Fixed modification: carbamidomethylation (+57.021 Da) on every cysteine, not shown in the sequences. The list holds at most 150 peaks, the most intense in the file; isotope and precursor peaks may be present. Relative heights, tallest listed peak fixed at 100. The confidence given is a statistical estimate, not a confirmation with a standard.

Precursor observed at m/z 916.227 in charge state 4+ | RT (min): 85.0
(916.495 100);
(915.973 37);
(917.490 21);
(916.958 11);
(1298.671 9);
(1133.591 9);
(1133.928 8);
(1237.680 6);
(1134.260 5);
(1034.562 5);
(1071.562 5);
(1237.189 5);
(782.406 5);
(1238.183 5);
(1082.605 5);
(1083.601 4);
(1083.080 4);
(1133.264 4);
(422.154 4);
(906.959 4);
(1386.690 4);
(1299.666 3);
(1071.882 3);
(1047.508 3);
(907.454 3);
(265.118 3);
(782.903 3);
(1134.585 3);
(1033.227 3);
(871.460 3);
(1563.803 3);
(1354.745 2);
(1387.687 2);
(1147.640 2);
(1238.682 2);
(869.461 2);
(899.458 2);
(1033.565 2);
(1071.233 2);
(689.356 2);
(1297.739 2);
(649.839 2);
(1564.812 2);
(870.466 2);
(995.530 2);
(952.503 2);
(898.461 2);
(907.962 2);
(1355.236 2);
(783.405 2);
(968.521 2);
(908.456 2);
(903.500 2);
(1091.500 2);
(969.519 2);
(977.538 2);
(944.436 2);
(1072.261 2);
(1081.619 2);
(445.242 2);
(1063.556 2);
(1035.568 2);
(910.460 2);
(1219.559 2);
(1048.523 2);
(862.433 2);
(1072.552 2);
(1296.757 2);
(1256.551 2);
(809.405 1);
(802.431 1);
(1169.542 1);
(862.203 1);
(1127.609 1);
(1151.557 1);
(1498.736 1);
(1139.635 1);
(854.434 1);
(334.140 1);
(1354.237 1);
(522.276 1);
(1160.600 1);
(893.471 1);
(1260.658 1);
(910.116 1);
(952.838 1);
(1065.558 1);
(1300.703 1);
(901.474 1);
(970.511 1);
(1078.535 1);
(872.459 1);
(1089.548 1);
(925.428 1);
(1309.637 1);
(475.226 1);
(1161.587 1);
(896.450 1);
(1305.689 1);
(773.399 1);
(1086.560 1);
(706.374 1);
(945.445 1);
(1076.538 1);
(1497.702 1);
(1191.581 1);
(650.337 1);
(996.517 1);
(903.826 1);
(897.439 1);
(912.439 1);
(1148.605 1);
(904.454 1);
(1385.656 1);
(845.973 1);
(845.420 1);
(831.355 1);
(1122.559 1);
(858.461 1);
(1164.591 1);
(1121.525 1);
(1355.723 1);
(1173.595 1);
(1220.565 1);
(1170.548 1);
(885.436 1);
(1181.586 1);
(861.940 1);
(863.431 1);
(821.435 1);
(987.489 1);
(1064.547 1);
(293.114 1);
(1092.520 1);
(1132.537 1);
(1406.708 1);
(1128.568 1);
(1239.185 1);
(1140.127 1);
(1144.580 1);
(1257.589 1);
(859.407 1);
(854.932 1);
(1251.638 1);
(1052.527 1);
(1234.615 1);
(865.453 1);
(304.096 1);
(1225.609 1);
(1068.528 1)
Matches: {"TYWDLEFPHPVLPNFDFIGGLHCRPAKPLPK": "90%"}
Elemental formula: C175H253N43O42S | Protein: UDP-glucuronosyltransferase (Ugt2b34, Q8K154) | Residues: 263-293 | Organism: Mus musculus | Observed mass: 3660.879 Da | Order not fixed by the main ion series: T1-Y2, D4-F7, P10-V11, P13-F15, F17-K31
Interpreted peaks:
* 1133.591 = y29+++ M+1
* 1133.928 = y29+++ M+2
* 1134.260 = y29+++ M+3
* 1071.562 = y28+++ M+1
* 1237.189 = y22++
* 1133.264 = y29+++
* 265.118 = b2+
* 1354.745 = y24++ M+1
* 1071.233 = y28+++
* 1355.236 = y24++ M+2
* 968.521 = y17-NH3++
* 903.500 = y16++
* 1498.736 = b12+
* 1354.237 = y24++
* 1305.689 = y23++
* 1385.656 = b11+
* 845.973 = y15++
Probable second peptide in the scan: GLSFDVSLEVSQVPELPSDTHVYTK (3+), giving y7+ 863.431, y9+ 1047.508, y10+ 1160.600, y12+ 1386.690

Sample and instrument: The sample was prepared from Mus musculus. Recorded for this sample: strain: C57BL/6; material: jejunum enterocytes. Enzyme: trypsin. Fragmented using HCD.